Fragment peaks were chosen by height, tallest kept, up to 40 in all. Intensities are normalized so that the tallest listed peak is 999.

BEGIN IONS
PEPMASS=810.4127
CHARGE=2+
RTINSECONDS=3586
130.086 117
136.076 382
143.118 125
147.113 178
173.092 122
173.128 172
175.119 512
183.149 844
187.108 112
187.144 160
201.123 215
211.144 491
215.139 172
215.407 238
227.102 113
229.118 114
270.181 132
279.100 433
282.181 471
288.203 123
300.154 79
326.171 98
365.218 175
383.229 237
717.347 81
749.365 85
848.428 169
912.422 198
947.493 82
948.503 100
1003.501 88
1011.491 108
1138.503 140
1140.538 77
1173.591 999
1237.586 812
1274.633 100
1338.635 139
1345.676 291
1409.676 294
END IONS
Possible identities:
1. PIATPEVYAEM(+15.99)LNR (0.99)
Mods: oxidation on M11
Monoisotopic mass: 1618.8025 Da
Error: +5.2 ppm
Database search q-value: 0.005
Specificity: one end was not made by the enzyme
Peak assignments: imm Y = 136.076, int. AT = 173.092, y1 = 175.119, a2 = 183.149, int. EV-28 = 201.123, b2 = 211.144, int. PE = 227.102, int. EV = 229.118, b3 = 282.181, int. PEV = 326.171, b4-18 = 365.218, b4 = 383.229, y6 = 749.365, y7-64 = 848.428, y7 = 912.422, y8-64 = 947.493, y8 = 1011.491, y9 = 1140.538, y10-64 = 1173.591, y10 = 1237.586, y11-64 = 1274.633, y11 = 1338.635, y12-64 = 1345.676, y12 = 1409.676

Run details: Experimental condition: organism: Homo sapiens (ancient); material: dental calculus; extract: demineralized, SP3 protein extraction. Digestion protease: trypsin. The spectra were recorded on Q Exactive.